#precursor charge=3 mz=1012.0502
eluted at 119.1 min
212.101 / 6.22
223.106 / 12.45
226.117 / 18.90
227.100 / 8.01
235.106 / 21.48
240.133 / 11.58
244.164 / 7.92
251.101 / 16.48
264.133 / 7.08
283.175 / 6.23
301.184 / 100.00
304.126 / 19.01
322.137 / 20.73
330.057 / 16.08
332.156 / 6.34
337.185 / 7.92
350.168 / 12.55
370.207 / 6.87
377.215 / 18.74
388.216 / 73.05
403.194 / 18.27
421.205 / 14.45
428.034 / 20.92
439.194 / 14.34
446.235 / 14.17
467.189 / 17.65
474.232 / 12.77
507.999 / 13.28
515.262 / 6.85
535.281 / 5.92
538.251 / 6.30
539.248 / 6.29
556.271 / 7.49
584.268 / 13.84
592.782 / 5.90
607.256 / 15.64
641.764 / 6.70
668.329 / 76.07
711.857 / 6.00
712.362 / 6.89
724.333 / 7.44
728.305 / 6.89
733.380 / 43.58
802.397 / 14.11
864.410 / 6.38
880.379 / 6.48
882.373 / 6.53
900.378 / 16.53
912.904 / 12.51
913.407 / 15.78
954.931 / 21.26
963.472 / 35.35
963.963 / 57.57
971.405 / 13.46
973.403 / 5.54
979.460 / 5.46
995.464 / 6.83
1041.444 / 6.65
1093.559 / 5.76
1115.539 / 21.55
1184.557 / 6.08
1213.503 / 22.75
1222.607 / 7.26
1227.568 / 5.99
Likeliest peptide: AYSYVAS(ph)SS(ph)PPLSPSS(ph)PSES(ph)PTFSPGK (very weak, 25%) / AYSYVASS(ph)S(ph)PPLSPSS(ph)PSES(ph)PTFSPGK (very weak, 20%) / AYSYVAS(ph)SS(ph)PPLS(ph)PSSPSES(ph)PTFSPGK (very weak, 15%) / AYSYVASS(ph)S(ph)PPLS(ph)PSSPSES(ph)PTFSPGK (very weak, 10%) / other (very weak, 30%)
Localization is not certain.
Neutral mass: 3033.129 Da
Assignments for the first candidate:
| m/z | ion |
|---|---|
| 301.18 | y3 |
| 388.22 | y4 |
| 535.28 | y5 |
| 733.38 | y7 |
| 900.38 | y8 |
| 1213.50 | y11 |
| 607.26 | y11^2 |
| 235.11 | b2 |
| 322.14 | b3 |
| 584.27 | b5 |
| 283.18 | y3-H2O |
| 370.21 | y4-H2O |
| 802.40 | y8-H3PO4 |
| 882.37 | y8-H2O |
| 641.76 | y12-H3PO4^2 |
| 304.13 | b3-H2O |
| 467.19 | b4-H2O |
| 556.27 | a5 |
| 223.11 | int. YS-CO |
| 251.10 | int. YS |
| 332.16 | int. FSP |
| 350.17 | int. SYV |
| 421.21 | int. SYVA |

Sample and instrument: Organisms in this study: Macaca mulatta and Rattus norvegicus. The study develops an antibody-free, single-shot LC-MS/MS method to profile phosphorylation across the whole heat-stable tau protein, first in young versus aged rat frontal cortex and then in rhesus macaque prefrontal cortex. Macaques of different ages, young (<18 years) and aged (>18 years), including an aged animal with known low tau phosphorylation, were analysed. Each sample was run as total lysate and after TiO2 phosphopeptide enrichment, using either DTT or TCEP reduction. Sample details: material: dorsolateral prefrontal cortex; time: 25.3 years of age; age group: aged; extract: heat-stable fraction, TiO2 phosphopeptide enrichment. Proteolytic enzyme: trypsin. For these measurements the instrument was Q Exactive.